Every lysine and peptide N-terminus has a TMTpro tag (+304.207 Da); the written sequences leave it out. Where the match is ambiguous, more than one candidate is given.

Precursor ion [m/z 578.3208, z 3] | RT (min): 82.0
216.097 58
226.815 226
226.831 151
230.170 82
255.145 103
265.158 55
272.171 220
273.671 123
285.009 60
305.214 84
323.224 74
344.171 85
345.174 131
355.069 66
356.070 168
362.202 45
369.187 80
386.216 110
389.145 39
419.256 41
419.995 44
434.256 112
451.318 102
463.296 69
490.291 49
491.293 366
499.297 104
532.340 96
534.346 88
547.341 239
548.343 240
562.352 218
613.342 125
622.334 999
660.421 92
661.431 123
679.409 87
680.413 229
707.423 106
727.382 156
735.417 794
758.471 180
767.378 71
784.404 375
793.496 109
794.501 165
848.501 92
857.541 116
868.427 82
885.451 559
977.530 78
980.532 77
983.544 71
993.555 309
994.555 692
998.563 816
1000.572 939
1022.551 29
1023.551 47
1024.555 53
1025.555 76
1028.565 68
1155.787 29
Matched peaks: [(272.171, "y2"), (386.216, "y3"), (499.297, "y4"), (613.342, "y5"), (727.382, "y6"), (784.404, "y7"), (885.451, "y8"), (491.293, "b1"), (622.334, "b2"), (735.417, "b3"), (848.501, "b4"), (255.145, "y2-NH3"), (369.187, "y3-NH3"), (767.378, "y7-NH3"), (868.427, "y8-NH3"), (980.532, "y9-H2O"), (463.296, "a1"), (707.423, "a3"), (305.214, "intact tag")]
Putative IDs:
- WMLITGNNLNPR (about even)
- WMLLTGNNLNPR (about even)
The sequence fits with Ile and with Leu.

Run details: Enzyme: trypsin. Instrument of acquisition: Orbitrap Fusion Lumos.